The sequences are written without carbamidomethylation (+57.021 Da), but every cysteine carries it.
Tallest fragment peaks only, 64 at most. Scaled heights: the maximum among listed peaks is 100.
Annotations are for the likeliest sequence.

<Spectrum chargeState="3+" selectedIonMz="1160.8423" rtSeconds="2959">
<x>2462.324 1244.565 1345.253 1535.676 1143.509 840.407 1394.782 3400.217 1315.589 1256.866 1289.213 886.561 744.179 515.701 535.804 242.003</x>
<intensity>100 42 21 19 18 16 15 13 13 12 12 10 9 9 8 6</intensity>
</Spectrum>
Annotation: 840.407 y7; 1143.509 y10; 1244.565 y11; 1315.589 y12; 1535.676 y14
Proposed peptides:
  STYDSNGNYVTKEEDELGYATSTDYDETGKK - toss-up

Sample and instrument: Experimental condition: organism: Bacillus sp. Peptides were generated by digestion with trypsin.